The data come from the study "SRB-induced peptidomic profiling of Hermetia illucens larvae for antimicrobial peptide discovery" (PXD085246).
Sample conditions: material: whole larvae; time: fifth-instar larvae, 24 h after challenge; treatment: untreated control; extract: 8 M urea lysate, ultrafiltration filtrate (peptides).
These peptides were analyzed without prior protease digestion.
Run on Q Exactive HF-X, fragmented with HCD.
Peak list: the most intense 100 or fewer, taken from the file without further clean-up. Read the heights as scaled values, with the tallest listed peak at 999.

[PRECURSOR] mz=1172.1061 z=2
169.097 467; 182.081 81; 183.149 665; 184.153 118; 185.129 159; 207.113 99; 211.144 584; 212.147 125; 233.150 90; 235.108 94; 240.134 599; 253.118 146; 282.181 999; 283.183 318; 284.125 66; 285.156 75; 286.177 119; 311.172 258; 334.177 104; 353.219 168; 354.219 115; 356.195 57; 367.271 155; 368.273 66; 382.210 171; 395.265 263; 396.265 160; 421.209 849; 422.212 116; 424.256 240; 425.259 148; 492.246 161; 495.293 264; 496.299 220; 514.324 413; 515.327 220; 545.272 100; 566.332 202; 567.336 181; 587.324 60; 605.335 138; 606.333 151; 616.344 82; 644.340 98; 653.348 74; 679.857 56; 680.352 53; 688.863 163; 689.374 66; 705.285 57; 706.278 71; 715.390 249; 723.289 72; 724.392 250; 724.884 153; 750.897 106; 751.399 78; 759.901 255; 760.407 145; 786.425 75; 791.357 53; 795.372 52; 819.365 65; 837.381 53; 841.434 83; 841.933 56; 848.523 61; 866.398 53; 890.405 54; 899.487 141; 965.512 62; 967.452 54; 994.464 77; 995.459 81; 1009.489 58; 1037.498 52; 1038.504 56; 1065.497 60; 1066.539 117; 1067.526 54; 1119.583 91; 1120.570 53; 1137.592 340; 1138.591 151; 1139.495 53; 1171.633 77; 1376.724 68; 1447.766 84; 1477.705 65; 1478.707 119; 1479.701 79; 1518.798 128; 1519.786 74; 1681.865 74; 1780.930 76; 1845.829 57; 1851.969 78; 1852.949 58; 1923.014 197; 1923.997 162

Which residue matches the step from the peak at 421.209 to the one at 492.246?
Between the peaks lies a gap of 71.037, matching alanine (A), for which the residue mass is 71.037.

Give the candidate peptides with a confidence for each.
* KPYGVAVSYTAPAAAAYVAAPAAY: 0.99

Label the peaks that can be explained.
y1: 182.081
y2-H2O: 235.108
int. APA: 240.134
y2: 253.118
int. AAAA: 285.156
int. APAA: 311.172
int. AYV: 334.177
int. PAAAA: 382.210
y4: 421.209
y4 iso1: 422.212
y5: 492.246
int. PAAAAY: 545.272
int. PYGVAV: 587.324
b6: 616.344
b13-H2O^2: 644.340
b13^2: 653.348
b14-H2O^2: 679.857
b14^2: 688.863
b15^2: 724.392
b16-H2O^2: 750.897
b16-H2O^2 iso1: 751.399
b16^2: 759.901
b16^2 iso1: 760.407
b17^2: 841.434
b17^2 iso1: 841.933
b9: 965.512
b11-H2O: 1119.583
b11-NH3: 1120.570
b11: 1137.592
b11 iso1: 1138.591
b14: 1376.724
b15: 1447.766
b16: 1518.798
b17: 1681.865
b18: 1780.930
b19: 1851.969
b20: 1923.014

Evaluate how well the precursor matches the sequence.
The calculated value is m/z 1172.1046, and the resulting error is +1.3 ppm.

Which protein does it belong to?
Uncharacterized protein (HERILL_LOCUS5702, A0A7R8UKU2), residues 19 to 42.

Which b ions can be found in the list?
b6, b9, b11, b13, b14, b15, b16, b17, b18, b19 and b20.

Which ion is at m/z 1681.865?
The ion b17 accounts for m/z 1681.865: the first 17 residues (KPYGVAVSYTAPAAAAY), charge 1+.